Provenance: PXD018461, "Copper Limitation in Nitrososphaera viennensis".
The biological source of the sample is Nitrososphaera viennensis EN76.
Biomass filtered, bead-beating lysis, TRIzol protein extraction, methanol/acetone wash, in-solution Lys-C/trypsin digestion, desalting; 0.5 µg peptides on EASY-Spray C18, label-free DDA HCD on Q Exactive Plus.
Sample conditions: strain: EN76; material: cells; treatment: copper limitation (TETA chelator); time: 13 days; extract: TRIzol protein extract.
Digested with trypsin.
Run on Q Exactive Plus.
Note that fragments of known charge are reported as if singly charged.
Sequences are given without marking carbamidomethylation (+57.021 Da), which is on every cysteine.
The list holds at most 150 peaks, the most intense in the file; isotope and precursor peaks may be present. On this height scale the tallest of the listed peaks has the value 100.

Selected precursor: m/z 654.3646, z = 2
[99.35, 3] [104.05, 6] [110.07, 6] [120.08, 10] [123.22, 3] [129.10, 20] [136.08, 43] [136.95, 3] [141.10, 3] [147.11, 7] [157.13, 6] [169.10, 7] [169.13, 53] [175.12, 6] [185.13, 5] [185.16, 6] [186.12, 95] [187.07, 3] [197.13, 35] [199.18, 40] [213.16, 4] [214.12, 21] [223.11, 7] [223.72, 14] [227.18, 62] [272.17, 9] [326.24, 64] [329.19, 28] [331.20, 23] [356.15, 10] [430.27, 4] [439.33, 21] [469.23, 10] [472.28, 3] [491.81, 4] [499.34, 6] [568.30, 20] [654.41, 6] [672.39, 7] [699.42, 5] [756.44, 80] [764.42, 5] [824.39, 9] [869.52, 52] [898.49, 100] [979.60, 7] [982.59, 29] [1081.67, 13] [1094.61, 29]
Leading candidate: NVPVPEEIVPSK - very high, 99%
Mods: none
Chemical formula: C59H98N14O19
Share of listed intensity explained: 34%
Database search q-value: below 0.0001
Order taken from the database: N1-V2, P3-V4, P5-E6, E7-I8, P10-S11
Assignments: y1-H2O (129.10) | y1 (147.11) | a2 (186.12) | b2 (214.12) | y3 (331.20) | int(PEE) (356.15) | y4 (430.27) | int(PEEI) (469.23) | int(PEEIV) (568.30) | y6 (672.39) | y8 (898.49) | y10 (1094.61)